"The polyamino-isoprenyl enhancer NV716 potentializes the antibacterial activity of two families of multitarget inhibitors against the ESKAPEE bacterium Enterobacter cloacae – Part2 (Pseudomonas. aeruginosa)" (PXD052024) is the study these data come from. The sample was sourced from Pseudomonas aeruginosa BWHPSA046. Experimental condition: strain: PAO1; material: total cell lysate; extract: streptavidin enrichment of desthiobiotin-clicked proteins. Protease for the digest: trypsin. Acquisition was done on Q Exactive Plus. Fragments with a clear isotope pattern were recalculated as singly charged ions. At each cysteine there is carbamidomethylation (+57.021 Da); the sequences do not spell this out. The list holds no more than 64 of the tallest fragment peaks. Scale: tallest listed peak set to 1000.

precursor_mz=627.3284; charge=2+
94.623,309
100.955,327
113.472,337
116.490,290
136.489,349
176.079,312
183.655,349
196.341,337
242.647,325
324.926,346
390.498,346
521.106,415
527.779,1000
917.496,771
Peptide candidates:
  AQHGGKPFQQR (prob. 0.60)
  something unlisted (prob. 0.40)
Annotated peaks: 917.496 [y8], 527.779 [y9++]